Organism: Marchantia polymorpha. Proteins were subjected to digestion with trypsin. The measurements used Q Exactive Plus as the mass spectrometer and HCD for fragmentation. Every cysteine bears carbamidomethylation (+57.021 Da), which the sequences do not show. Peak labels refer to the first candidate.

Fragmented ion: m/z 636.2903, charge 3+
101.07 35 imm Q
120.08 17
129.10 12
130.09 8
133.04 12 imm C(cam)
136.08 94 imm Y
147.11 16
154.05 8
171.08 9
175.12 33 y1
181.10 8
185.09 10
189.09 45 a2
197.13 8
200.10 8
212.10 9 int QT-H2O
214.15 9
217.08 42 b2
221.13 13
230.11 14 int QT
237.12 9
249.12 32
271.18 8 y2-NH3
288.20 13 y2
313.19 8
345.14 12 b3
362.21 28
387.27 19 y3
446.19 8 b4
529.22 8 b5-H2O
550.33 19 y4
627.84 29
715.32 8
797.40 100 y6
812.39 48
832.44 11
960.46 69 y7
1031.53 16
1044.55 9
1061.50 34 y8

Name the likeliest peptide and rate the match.
SEQTTGNQTYCSYVIR (prob. 99%)